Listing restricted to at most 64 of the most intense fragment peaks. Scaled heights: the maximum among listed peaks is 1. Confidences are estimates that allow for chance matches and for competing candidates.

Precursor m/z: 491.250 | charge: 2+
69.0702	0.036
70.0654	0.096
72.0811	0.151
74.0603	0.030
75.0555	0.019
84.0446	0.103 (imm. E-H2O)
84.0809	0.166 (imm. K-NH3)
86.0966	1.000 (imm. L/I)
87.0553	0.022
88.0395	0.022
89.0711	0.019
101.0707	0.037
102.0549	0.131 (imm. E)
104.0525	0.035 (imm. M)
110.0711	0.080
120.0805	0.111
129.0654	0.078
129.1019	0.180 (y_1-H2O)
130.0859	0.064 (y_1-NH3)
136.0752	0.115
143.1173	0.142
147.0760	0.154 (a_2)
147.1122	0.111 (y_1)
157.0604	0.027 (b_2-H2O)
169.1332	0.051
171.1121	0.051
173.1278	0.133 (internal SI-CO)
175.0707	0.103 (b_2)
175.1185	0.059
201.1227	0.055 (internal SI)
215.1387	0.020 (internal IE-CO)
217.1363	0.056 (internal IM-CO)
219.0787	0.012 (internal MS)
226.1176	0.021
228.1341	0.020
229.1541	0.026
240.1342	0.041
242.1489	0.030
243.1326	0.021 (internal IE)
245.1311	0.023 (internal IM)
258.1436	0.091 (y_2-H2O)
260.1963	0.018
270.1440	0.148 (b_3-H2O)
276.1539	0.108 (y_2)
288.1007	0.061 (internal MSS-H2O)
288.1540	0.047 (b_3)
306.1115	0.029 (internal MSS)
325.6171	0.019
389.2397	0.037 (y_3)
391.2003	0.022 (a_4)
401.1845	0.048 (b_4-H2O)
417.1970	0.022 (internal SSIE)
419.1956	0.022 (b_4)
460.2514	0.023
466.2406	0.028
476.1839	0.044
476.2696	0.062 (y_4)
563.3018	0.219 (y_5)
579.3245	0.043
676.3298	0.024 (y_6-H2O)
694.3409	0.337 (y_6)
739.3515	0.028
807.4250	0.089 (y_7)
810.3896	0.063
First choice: SSIMSSIEK, 99%
Modifications: none; Bond coverage: 7 of 8; Source protein: HLCS (MEDL_61781, A0A8S3V5V8); Position in protein: 445-453; Neutral mass: 980.485 Da

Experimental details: The sample analysed here came from Mytilus edulis. The sample: material: digestive gland mitochondria; extract: phosphoprotein enrichment; treatment: hypoxia-reoxygenation (10 min anoxia, 15 min reoxygenation). The enzyme used for digestion was trypsin. Analysis was carried out on Q Exactive.